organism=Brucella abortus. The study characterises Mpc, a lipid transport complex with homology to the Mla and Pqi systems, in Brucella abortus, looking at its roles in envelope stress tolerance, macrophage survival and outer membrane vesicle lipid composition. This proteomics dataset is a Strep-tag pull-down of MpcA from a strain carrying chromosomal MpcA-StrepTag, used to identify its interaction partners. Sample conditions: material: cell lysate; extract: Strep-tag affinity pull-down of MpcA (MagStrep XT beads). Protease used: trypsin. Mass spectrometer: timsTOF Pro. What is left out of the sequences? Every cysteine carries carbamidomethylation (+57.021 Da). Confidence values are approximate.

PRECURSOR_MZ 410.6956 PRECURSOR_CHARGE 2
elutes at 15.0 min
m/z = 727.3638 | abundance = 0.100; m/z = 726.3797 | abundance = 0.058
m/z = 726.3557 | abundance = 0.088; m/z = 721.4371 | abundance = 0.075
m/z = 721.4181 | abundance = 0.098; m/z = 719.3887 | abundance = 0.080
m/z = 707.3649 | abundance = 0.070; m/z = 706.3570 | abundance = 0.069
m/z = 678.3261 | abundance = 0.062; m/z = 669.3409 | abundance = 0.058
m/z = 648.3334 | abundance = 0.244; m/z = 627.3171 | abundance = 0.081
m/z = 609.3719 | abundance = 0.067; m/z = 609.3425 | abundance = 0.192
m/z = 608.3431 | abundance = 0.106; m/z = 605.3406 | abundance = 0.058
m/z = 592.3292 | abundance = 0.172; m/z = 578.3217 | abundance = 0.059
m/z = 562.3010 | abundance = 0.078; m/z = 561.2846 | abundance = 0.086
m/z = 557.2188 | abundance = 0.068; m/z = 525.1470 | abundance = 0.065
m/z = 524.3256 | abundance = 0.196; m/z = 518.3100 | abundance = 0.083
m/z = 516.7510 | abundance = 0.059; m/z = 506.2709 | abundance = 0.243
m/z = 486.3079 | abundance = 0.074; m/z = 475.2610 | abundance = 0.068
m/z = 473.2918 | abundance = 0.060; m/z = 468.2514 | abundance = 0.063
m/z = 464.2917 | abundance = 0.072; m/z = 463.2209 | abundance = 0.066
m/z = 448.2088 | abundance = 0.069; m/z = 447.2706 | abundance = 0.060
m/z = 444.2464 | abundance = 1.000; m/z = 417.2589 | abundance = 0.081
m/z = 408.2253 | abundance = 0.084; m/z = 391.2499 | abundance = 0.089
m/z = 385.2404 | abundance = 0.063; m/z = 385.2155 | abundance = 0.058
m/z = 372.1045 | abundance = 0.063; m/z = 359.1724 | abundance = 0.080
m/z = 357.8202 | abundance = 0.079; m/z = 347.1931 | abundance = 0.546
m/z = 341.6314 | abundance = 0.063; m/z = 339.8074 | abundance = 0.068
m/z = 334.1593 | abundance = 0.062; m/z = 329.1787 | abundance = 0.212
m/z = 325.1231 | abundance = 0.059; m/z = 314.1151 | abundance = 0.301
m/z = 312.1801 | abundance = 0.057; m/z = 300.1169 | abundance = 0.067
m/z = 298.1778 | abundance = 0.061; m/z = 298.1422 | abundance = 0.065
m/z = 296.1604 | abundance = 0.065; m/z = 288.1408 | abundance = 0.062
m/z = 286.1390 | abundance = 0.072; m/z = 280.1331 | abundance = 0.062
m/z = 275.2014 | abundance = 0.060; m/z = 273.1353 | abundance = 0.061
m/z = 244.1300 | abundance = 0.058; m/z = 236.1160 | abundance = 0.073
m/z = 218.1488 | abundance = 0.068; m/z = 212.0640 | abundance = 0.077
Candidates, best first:
  DGGFPEAK: 99%
Theoretical neutral mass: 819.3763 Da
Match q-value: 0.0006
Protein's organism: Brucella abortus
Neutral mass: 819.377 Da
Residues whose order the peaks leave open: D1-G2, A7-K8
Peak assignments: b3-18 (212.06), y2 (218.15), y5^2+ (296.16), int(PEA) (298.14), y3-18 (329.18), y3 (347.19), int(GGFP) (359.17), y4 (444.25), y6 (648.33)